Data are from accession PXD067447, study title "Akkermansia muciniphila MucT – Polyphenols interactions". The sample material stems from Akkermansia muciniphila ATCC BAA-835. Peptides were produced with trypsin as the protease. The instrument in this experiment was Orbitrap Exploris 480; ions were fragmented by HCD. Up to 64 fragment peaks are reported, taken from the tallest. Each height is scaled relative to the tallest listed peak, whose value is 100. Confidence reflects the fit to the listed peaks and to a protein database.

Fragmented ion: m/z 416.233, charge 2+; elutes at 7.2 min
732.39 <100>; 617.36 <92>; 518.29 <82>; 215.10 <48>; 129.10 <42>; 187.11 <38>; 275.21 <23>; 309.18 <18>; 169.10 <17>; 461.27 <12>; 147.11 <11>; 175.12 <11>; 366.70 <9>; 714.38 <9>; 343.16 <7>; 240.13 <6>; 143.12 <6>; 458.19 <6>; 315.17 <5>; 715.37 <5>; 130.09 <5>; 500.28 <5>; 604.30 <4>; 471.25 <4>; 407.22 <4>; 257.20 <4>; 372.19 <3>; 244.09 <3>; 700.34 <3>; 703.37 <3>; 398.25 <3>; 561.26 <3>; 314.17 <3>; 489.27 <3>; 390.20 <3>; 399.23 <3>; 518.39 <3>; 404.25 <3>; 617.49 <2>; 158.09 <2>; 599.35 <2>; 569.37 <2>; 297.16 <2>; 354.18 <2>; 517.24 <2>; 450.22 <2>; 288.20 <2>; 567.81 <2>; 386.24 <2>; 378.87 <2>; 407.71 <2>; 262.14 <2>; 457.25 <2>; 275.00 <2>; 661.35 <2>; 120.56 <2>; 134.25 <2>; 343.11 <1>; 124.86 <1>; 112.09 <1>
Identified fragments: {"y1 +K": 147.11, "y2 +K": 275.21, "y3 +E": 404.25, "y4 +G": 461.27, "y5 +G": 518.29, "y6 +V": 617.36, "y6++": 309.18, "y7 +D": 732.39, "y7++": 366.70, "b2 +VD": 215.10, "b3 +V": 314.17, "y1-H2O": 129.10, "y1-NH3": 130.09, "y2-H2O": 257.20, "y3-H2O": 386.24, "y5-H2O": 500.28, "y6-H2O": 599.35, "y7-H2O": 714.38, "a2": 187.11, "parent-H2O++": 407.22, "internal-GGE": 244.09, "internal-GEK-H2O": 297.16, "internal-GEK": 315.17, "internal-VGGE": 343.16, "internal-GGEK": 372.19}
Best candidate: VDVGGEKK, probability 99%
Chemical formula: C35H62N10O13; Theoretical neutral mass: 830.4498 Da; Explained intensity: 82%; Bond coverage: 7 of 7; From protein: Chaperone protein DnaK (dnaK, B2UKV6); Neutral mass: 830.451 Da; Order taken from the database: none